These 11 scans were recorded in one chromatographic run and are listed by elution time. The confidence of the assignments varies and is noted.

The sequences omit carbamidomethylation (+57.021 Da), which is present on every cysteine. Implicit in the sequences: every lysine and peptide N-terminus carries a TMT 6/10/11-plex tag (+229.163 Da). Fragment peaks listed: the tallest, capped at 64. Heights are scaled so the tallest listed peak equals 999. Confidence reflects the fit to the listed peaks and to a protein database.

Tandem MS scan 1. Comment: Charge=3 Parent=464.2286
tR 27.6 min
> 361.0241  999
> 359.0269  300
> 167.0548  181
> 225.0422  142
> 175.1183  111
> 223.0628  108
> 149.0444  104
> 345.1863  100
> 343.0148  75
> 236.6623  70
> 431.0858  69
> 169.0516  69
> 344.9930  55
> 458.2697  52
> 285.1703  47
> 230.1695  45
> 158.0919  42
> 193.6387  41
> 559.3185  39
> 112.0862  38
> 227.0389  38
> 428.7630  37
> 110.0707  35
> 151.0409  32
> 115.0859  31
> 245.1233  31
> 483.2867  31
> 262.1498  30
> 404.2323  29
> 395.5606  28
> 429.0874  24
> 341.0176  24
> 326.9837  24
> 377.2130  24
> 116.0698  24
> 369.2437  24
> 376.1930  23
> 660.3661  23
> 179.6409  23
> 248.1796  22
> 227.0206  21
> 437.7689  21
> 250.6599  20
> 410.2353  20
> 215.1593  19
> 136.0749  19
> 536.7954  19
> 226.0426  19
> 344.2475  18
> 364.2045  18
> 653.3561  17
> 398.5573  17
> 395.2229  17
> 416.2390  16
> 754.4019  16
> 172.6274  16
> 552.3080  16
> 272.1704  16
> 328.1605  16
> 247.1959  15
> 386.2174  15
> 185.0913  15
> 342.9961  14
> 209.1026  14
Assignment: RNS[+79.9663]TTIM[+15.9949]SR, probability 0.70 or RNSTT[+79.9663]IM[+15.9949]SR, probability 0.10 or RNST[+79.9663]TIM[+15.9949]SR, probability 0.05
The doubt is over which residue is modified.
From protein: PABIR family member 2 (PABIR2, Q7Z309)
Peaks accounted for, assuming the first: {"175.12": "y1", "262.15": "y2", "193.64": "b1^2", "250.66": "b2^2", "158.09": "y1-NH3", "245.12": "y2-NH3", "345.19": "y3-CH4SO", "458.27": "y4-CH4SO", "559.32": "y5-CH4SO", "660.37": "y6-CH4SO", "483.29": "b2-NH3", "285.17": "b3-H3PO4^2", "386.22": "b5-H3PO4^2", "112.09": "immonium R-NH3", "230.17": "cleaved tag"}

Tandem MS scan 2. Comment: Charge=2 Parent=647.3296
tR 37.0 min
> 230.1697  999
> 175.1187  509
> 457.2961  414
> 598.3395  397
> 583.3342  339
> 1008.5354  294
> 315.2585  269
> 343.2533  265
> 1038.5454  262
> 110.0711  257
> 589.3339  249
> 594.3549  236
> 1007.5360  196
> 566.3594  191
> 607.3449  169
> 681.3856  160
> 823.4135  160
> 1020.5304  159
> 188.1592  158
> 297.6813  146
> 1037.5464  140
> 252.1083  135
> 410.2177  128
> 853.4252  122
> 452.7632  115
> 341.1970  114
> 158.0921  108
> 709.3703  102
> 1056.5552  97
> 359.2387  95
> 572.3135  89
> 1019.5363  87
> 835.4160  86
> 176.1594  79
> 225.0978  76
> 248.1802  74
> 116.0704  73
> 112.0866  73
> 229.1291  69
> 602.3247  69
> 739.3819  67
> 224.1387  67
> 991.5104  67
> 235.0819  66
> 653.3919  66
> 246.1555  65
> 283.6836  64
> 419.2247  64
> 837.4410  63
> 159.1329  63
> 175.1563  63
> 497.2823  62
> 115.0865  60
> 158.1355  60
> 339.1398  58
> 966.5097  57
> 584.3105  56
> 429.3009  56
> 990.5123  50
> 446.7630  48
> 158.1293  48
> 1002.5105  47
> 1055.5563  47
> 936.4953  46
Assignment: INHSSS[+79.9663]LAR, probability 0.70 or INHSS[+79.9663]SLAR, probability 0.25
The doubt is over which residue is modified.
From protein: Protein furry homolog-like (FRYL, O94915)
Peaks accounted for, assuming the first: {"175.12": "y1", "246.16": "y2", "359.24": "y3", "343.25": "b1", "457.30": "b2", "594.35": "b3", "681.39": "b4", "341.20": "b4^2", "158.09": "y1-NH3", "229.13": "y2-NH3", "602.32": "y6-H3PO4", "739.38": "y7-H3PO4", "853.43": "y8-H3PO4", "837.44": "b6-H3PO4", "419.22": "b6-H3PO4^2", "315.26": "a1", "429.30": "a2", "566.36": "a3", "653.39": "a4", "598.34": "prec-H3PO4^2", "339.14": "int(NHS)", "110.07": "immonium H", "112.09": "immonium R-NH3", "230.17": "cleaved tag"}

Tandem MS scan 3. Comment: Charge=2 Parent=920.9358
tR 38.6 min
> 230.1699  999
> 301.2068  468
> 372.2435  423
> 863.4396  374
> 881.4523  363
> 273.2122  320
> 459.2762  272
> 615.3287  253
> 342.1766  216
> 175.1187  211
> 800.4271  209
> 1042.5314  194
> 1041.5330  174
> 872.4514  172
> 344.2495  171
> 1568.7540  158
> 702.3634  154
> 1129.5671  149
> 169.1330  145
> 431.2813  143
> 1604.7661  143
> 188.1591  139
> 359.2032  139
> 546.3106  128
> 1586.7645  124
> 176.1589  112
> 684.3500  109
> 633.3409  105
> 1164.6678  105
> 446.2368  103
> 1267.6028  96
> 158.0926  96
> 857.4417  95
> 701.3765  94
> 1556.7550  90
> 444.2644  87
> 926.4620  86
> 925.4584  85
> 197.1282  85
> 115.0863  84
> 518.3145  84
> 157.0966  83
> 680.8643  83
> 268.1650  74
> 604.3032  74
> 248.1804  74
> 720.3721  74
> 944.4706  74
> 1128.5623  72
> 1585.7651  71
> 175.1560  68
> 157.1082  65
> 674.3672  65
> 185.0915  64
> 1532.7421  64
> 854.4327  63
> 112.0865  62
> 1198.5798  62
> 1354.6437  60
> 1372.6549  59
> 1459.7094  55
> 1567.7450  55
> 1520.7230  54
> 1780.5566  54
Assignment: AASSSS[+79.9663]PGSPVASSPSR, probability 0.65 or AASSS[+79.9663]SPGSPVASSPSR, probability 0.20 or AASSSSPGS[+79.9663]PVASSPSR, probability 0.15
The doubt is over which residue is modified.
From protein: Golgi-specific brefeldin A-resistance guanine nucleotide exchange factor 1 (GBF1, Q92538)
Peaks accounted for, assuming the first: {"175.12": "y1", "359.20": "y3", "446.24": "y4", "604.30": "y6", "800.43": "y8", "944.47": "y10", "1041.53": "y11", "301.21": "b1", "372.24": "b2", "459.28": "b3", "546.31": "b4", "633.34": "b5", "157.11": "y1-H2O", "158.09": "y1-NH3", "342.18": "y3-NH3", "926.46": "y10-H2O", "615.33": "b5-H2O", "702.36": "b6-H3PO4", "273.21": "a1", "344.25": "a2", "431.28": "a3", "518.31": "a4", "157.10": "int(SP-CO)", "169.13": "int(PV-CO)", "185.09": "int(SP)", "197.13": "int(PV)", "268.17": "int(PVA)", "112.09": "immonium R-NH3", "230.17": "cleaved tag", "1042.53": "y11 13C"}

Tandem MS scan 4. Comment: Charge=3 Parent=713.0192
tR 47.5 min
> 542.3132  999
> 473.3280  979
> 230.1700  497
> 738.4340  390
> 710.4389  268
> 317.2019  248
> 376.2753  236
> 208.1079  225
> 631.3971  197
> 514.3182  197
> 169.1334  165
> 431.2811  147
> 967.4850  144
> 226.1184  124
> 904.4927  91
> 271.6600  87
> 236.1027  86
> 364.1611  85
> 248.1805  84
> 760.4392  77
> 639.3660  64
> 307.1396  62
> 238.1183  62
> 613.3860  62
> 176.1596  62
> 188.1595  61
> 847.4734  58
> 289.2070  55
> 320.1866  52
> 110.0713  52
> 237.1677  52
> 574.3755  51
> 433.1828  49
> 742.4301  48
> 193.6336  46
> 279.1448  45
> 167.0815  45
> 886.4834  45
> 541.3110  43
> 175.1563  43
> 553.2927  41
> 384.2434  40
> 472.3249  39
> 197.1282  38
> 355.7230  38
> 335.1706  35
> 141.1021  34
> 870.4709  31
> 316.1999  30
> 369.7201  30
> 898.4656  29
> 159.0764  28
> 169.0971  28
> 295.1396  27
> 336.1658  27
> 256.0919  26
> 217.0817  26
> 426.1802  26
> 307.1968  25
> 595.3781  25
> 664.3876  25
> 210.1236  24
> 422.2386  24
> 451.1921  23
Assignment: SPQPVCS[+79.9663]PAGSEGTPK, probability 0.99
Calculated monoisotopic mass: 2136.0328 Da
Cleavages seen: 12 of 15
From protein: Nipped-B-like protein (NIPBL, Q6KC79)
Peaks accounted for: {"376.28": "y1", "473.33": "y2", "237.17": "y2^2", "574.38": "y3", "631.40": "y4", "316.20": "y4^2", "760.44": "y5", "847.47": "y6", "904.49": "y7", "317.20": "b1", "542.31": "b3", "639.37": "b4", "738.43": "b5", "898.47": "b6", "613.39": "y4-H2O", "307.20": "y4-H2O^2", "742.43": "y5-H2O", "886.48": "y7-H2O", "967.49": "b7-H3PO4", "289.21": "a1", "514.32": "a3", "710.44": "a5", "870.47": "a6", "141.10": "int(PA-CO)", "159.08": "int(GT)", "169.10": "int(PA)", "169.13": "int(PV-CO)", "197.13": "int(PV)", "217.08": "int(SE)", "226.12": "int(PQ)", "422.24": "int(PQPV)", "230.17": "cleaved tag"}

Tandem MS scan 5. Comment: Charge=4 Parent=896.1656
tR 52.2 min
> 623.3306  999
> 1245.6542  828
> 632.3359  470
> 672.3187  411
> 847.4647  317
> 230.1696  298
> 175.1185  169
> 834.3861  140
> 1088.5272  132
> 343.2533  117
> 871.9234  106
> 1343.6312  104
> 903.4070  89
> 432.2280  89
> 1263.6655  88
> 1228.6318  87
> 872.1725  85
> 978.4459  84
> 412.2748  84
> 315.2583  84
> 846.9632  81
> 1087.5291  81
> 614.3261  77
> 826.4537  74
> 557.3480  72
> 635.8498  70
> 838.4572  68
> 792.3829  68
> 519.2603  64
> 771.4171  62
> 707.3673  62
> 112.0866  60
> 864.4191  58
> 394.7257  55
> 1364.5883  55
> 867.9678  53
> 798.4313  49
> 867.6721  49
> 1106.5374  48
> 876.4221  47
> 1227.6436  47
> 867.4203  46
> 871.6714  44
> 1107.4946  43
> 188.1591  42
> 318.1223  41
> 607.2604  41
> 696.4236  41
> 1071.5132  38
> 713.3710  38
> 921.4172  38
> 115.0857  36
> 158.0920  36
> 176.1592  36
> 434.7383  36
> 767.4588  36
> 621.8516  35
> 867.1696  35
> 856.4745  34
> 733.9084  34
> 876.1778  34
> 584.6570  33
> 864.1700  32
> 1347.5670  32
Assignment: SDSIRPALNSPVERPS[+79.9663]SDQEEGETSAQTER, probability 0.45 or SDSIRPALNSPVERPSS[+79.9663]DQEEGETSAQTER, probability 0.40
The doubt is over which residue is modified.
From protein: E3 ubiquitin-protein ligase AMFR (AMFR, Q9UKV5)
Peaks accounted for, assuming the first: {"175.12": "y1", "792.38": "y7", "921.42": "y8", "978.45": "y9", "1107.49": "y10", "1364.59": "y12", "432.23": "b2", "519.26": "b3", "394.73": "b5^2", "635.85": "b10^2", "733.91": "b12^2", "798.43": "b13^2", "584.66": "b14^3", "158.09": "y1-NH3", "903.41": "y8-H2O", "1347.57": "y12-NH3", "771.42": "b5-NH3", "434.74": "b6-NH3^2", "867.97": "b14-NH3^2", "871.67": "prec-H3PO4^4", "112.09": "immonium R-NH3", "230.17": "cleaved tag", "871.92": "prec-H3PO4^4 13C", "872.17": "prec-H3PO4^4 13C2"}

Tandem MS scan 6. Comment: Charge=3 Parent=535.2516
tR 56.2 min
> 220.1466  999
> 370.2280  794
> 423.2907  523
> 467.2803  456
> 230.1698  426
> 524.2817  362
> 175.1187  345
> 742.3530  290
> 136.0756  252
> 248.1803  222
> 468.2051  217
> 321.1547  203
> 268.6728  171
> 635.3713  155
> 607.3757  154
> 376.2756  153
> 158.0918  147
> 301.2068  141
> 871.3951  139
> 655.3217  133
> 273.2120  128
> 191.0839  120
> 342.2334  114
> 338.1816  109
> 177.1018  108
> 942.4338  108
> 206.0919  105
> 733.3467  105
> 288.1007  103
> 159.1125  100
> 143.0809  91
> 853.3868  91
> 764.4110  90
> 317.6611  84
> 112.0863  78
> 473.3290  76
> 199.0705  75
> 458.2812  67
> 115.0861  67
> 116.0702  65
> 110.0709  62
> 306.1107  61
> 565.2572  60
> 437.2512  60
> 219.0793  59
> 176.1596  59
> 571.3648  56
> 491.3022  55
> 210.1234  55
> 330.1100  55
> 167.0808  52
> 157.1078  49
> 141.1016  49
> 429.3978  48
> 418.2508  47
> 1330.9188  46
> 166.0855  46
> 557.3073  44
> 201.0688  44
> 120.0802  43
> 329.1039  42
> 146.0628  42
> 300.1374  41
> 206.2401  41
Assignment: AS[+79.9663]PPAESMSVYR, probability 0.99
Calculated monoisotopic mass: 1602.7316 Da
Cleavages seen: 11 of 11
From protein: Protein TANC2 (TANC2, Q9HCD6)
Peaks accounted for: {"175.12": "y1", "338.18": "y2", "437.25": "y3", "524.28": "y4", "655.32": "y5", "742.35": "y6", "871.40": "y7", "942.43": "y8", "301.21": "b1", "468.21": "b2", "565.26": "b3", "733.35": "b5", "157.11": "y1-H2O", "158.09": "y1-NH3", "321.15": "y2-NH3", "853.39": "y7-H2O", "370.23": "b2-H3PO4", "467.28": "b3-H3PO4", "635.37": "b5-H3PO4", "764.41": "b6-H3PO4", "273.21": "a1", "191.08": "int(SM-CO)", "201.07": "int(SM-H2O)", "219.08": "int(SM)", "288.10": "int(SMS-H2O)", "306.11": "int(SMS)", "112.09": "immonium R-NH3", "136.08": "immonium Y", "230.17": "cleaved tag"}

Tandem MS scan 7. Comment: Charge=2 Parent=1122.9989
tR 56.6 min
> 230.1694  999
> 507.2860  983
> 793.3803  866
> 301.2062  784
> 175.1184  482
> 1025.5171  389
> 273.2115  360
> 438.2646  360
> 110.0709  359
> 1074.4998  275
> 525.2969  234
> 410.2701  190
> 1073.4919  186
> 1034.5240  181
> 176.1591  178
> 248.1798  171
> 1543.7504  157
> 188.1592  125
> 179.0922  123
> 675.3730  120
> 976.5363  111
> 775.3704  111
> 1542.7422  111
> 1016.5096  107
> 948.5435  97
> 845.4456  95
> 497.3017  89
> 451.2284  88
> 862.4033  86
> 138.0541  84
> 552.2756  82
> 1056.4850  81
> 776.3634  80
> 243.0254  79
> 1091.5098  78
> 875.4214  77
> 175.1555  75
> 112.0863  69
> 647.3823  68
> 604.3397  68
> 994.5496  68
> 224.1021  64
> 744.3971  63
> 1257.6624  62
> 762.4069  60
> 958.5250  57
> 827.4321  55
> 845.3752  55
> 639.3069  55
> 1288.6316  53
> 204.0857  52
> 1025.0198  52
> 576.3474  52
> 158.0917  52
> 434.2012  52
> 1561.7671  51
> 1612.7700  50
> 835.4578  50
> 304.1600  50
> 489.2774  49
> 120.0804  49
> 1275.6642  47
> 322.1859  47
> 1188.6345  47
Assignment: AHS[+79.9663]PASTLPNS[+79.9663]PGSTFER, probability 0.75 or AHSPAS[+79.9663]TLPNS[+79.9663]PGSTFER, probability 0.20
The doubt is over which residue is modified.
From protein: Collagen alpha-1(XVII) chain (COL17A1, Q9UMD9)
Peaks accounted for, assuming the first: {"175.12": "y1", "304.16": "y2", "451.23": "y3", "552.28": "y4", "639.31": "y5", "793.38": "y7", "301.21": "b1", "438.26": "b2", "158.09": "y1-NH3", "434.20": "y3-NH3", "775.37": "y7-H2O", "862.40": "y8-H3PO4", "1073.49": "y10-H3PO4", "1542.74": "y15-H3PO4", "507.29": "b3-H3PO4", "604.34": "b4-H3PO4", "675.37": "b5-H3PO4", "762.41": "b6-H3PO4", "976.54": "b8-H3PO4", "273.21": "a1", "410.27": "a2", "110.07": "immonium H", "112.09": "immonium R-NH3", "120.08": "immonium F", "230.17": "cleaved tag", "1543.75": "y15-H3PO4 13C"}

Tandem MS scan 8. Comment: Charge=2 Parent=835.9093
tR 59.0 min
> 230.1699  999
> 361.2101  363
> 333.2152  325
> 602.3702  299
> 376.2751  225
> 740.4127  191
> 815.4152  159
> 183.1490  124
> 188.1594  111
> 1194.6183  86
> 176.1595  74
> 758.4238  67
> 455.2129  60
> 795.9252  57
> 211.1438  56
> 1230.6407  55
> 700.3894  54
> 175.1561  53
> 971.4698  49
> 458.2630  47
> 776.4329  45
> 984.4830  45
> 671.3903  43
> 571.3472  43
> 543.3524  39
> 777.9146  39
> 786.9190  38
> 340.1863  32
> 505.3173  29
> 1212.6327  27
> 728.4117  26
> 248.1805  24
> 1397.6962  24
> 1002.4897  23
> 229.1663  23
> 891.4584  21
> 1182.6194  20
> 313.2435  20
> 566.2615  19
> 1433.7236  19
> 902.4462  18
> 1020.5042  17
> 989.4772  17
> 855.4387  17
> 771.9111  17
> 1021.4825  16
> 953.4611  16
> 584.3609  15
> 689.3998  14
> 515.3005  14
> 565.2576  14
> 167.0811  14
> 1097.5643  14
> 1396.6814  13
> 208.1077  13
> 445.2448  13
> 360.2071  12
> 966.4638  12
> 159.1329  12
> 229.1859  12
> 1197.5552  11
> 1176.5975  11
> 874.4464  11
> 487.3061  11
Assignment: MPIEDSS[+79.9663]PEK, probability 0.95
Calculated monoisotopic mass: 1669.8040 Da
Cleavages seen: 9 of 9
From protein: Nuclear receptor corepressor 1 (NCOR1, O75376)
Peaks accounted for: {"376.28": "y1", "505.32": "y2", "602.37": "y3", "361.21": "b1", "458.26": "b2", "571.35": "b3", "700.39": "b4", "815.42": "b5", "902.45": "b6", "487.31": "y2-H2O", "584.36": "y3-H2O", "671.39": "y4-H3PO4", "758.42": "y5-H3PO4", "1002.49": "y7-H3PO4", "1212.63": "y9-H3PO4", "971.47": "b7-H3PO4", "1197.56": "b9-H3PO4", "333.22": "a1", "543.35": "a3", "786.92": "prec-H3PO4^2", "183.15": "int(PI-CO)", "211.14": "int(PI)", "340.19": "int(PIE)", "455.21": "int(PIED)", "230.17": "cleaved tag"}

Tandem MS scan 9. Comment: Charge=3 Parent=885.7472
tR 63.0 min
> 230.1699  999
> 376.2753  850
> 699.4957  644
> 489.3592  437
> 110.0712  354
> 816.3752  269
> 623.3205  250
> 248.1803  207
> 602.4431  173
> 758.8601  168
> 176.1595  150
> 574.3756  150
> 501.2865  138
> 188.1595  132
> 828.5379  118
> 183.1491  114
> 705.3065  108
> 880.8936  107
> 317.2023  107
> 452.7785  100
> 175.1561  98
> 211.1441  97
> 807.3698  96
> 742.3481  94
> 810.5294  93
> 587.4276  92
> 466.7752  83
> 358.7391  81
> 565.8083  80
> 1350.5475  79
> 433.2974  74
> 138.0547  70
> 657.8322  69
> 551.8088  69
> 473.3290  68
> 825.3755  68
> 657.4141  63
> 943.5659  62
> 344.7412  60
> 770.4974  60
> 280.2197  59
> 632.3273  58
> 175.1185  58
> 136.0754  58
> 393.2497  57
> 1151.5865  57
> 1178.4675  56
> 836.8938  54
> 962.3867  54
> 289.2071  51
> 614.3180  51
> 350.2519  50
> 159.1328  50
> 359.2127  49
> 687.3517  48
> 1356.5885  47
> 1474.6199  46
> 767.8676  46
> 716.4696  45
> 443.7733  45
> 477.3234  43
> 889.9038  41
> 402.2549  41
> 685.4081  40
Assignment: KESES[+79.9663]EDS[+79.9663]SDDEPLIK, probability 0.50 or KESES[+79.9663]EDSS[+79.9663]DDEPLIK, probability 0.45
The doubt is over which residue is modified.
From protein: Protein DEK (DEK, P35659)
Peaks accounted for, assuming the first: {"376.28": "y1", "489.36": "y2", "602.44": "y3", "699.50": "y4", "350.25": "y4^2", "828.54": "y5", "943.57": "y6", "587.43": "b1", "716.47": "b2", "358.74": "b2^2", "402.25": "b3^2", "466.78": "b4^2", "810.53": "y5-H2O", "393.25": "b3-H2O^2", "501.29": "b5-H3PO4^2", "565.81": "b6-H3PO4^2", "623.32": "b7-H3PO4^2", "230.17": "cleaved tag"}

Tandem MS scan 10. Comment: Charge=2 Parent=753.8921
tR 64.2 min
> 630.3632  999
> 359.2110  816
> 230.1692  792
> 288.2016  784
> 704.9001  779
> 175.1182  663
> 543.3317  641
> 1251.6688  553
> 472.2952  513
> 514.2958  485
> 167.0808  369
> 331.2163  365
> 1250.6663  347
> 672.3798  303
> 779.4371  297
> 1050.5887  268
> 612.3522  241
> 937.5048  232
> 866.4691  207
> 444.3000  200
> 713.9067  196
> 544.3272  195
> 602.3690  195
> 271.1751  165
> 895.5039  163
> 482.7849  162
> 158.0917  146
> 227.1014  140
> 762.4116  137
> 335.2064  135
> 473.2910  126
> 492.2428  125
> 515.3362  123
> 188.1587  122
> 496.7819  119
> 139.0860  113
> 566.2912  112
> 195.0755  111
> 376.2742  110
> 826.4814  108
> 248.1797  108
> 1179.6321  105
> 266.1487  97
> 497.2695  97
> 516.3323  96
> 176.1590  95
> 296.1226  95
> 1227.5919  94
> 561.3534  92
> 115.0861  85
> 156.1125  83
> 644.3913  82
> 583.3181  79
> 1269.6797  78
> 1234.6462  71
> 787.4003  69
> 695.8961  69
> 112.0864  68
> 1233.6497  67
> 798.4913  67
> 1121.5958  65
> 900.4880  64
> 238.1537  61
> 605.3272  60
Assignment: ELASPVS[+79.9663]PELR, probability 0.99
Calculated monoisotopic mass: 1505.7694 Da
Cleavages seen: 8 of 10
From protein: E3 ubiquitin-protein ligase UBR4 (UBR4, Q5T4S7)
Peaks accounted for: {"175.12": "y1", "288.20": "y2", "514.30": "y4", "359.21": "b1", "472.30": "b2", "543.33": "b3", "630.36": "b4", "826.48": "b6", "158.09": "y1-NH3", "271.18": "y2-NH3", "497.27": "y4-NH3", "583.32": "y5-H3PO4", "779.44": "y7-H3PO4", "866.47": "y8-H3PO4", "937.50": "y9-H3PO4", "1050.59": "y10-H3PO4", "612.35": "b4-H2O", "895.50": "b7-H3PO4", "1121.60": "b9-H3PO4", "331.22": "a1", "444.30": "a2", "515.34": "a3", "602.37": "a4", "798.49": "a6", "704.90": "prec-H3PO4^2", "227.10": "int(PE)", "112.09": "immonium R-NH3", "230.17": "cleaved tag"}

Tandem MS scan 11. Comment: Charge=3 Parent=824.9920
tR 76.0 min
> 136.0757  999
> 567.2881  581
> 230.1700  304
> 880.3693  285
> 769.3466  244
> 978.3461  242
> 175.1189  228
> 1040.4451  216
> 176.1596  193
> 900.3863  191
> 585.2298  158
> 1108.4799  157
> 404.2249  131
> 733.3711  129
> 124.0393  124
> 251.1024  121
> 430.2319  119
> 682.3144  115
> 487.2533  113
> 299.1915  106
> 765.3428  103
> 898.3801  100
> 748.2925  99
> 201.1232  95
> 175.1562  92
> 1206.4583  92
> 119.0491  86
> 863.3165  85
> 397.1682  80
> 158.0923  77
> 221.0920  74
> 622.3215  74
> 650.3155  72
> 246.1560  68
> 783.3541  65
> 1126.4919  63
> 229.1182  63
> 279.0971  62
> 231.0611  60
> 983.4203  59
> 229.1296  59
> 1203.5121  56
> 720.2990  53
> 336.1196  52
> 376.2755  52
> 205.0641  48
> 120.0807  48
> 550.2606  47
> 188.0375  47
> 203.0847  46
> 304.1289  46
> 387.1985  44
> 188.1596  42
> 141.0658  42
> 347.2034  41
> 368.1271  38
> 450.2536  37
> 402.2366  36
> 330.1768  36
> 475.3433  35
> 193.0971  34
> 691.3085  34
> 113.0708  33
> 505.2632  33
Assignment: S[+79.9663]MGYDDLDYGM[+15.9949]MSDYGTAR, probability 0.98
Calculated monoisotopic mass: 2471.9524 Da
Cleavages seen: 14 of 18
From protein: Catenin delta-1 (CTNND1, O60716)
Peaks accounted for: {"175.12": "y1", "246.16": "y2", "347.20": "y3", "404.22": "y4", "567.29": "y5", "682.31": "y6", "769.35": "y7", "900.39": "y8", "397.17": "b1", "585.23": "b3", "748.29": "b4", "863.32": "b5", "978.35": "b6", "1206.46": "b8", "158.09": "y1-NH3", "229.13": "y2-NH3", "330.18": "y3-NH3", "387.20": "y4-NH3", "550.26": "y5-NH3", "983.42": "y9-CH4SO", "1040.45": "y10-CH4SO", "1203.51": "y11-CH4SO", "430.23": "b2-H3PO4", "487.25": "b3-H3PO4", "650.32": "b4-H3PO4", "765.34": "b5-H3PO4", "880.37": "b6-H3PO4", "1108.48": "b8-H3PO4", "720.30": "a4", "193.10": "int(GY-CO)", "201.12": "int(DL-CO)", "205.06": "int(GM[+15.9949])", "221.09": "int(GY)", "229.12": "int(DL)", "231.06": "int(DD)", "251.10": "int(YD-CO)", "279.10": "int(YD)", "336.12": "int(GYD)", "368.13": "int(YGM[+15.9949])", "136.08": "immonium Y", "230.17": "cleaved tag"}

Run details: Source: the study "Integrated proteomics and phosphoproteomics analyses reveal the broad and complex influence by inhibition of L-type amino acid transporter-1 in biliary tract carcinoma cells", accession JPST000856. The sample was obtained from Homo sapiens. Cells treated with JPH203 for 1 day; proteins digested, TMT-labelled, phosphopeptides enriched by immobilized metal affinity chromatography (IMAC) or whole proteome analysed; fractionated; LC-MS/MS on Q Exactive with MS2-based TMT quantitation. Peptides were produced with trypsin as the protease. Acquired on Q Exactive.